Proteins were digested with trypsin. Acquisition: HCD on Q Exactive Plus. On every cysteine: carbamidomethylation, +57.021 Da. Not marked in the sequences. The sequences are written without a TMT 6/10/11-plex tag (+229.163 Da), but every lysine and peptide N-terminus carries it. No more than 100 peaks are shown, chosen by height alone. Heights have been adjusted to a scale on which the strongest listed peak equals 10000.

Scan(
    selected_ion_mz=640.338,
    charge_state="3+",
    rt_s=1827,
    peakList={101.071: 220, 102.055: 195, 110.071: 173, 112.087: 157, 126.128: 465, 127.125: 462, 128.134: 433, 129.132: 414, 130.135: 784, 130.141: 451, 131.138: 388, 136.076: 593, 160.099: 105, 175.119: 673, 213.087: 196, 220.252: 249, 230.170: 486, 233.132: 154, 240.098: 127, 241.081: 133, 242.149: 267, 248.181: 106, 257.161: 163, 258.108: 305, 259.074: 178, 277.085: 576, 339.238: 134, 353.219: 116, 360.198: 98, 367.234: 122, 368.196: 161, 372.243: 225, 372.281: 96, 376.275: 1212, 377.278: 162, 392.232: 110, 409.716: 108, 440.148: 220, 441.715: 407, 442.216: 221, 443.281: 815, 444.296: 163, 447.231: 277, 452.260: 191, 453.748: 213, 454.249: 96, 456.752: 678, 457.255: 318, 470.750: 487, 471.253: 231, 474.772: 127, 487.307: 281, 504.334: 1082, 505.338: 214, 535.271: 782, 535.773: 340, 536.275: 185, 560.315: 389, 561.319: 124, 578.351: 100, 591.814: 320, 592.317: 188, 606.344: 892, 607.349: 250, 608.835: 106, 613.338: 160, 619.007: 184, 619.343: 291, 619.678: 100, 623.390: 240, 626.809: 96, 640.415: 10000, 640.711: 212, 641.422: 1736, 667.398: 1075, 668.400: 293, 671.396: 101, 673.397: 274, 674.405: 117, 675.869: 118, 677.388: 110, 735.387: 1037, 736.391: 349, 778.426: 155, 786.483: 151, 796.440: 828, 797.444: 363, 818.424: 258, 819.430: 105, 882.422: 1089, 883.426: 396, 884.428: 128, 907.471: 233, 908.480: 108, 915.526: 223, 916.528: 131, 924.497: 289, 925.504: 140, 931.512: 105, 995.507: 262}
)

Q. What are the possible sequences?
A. AAAYEM(ox)IQEYQK, probability 99%

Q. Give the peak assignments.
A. 101.071 immonium Q, 102.055 immonium E, 126.128 reporter, 127.125 reporter, 128.134 reporter, 129.132 reporter, 130.135 reporter, 130.141 reporter, 131.138 reporter, 136.076 immonium Y, 230.170 intact tag, 240.098 QE-18 internal, 242.149 IQ internal, 258.108 QE internal, 259.074 EM(ox)-18 internal, 277.085 EM(ox) internal, 372.243 b2, 376.275 y1, 377.278 y1 13C, 440.148 YEM(ox) internal, 443.281 b3, 453.748 y5-18(2+), 454.249 y5-18(2+) 13C, 487.307 y2-17, 504.334 y2, 505.338 y2 13C, 578.351 a4, 606.344 b4, 607.349 b4 13C, 619.007 p-64(3+), 619.343 p-64(3+) 13C, 619.678 p-64(3+) 13C2, 667.398 y3, 668.400 y3 13C, 735.387 b5, 736.391 b5 13C, 778.426 y4-18, 796.440 y4, 797.444 y4 13C, 818.424 b6-64, 819.430 b6-64 13C, 882.422 b6, 883.426 b6 13C, 884.428 b6 13C2, 907.471 y5-17, 908.480 y5-17 13C, 924.497 y5, 925.504 y5 13C, 931.512 b7-64, 995.507 b7

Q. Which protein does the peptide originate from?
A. Tetratricopeptide repeat protein (DQK91_09365, A0A6P1ZHP8), residues 278 to 289.

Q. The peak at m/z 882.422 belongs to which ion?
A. The ion b6 accounts for m/z 882.422: the first 6 residues (AAAYEM), charge 1+.

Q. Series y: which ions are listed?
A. y1, y2, y3, y4 and y5.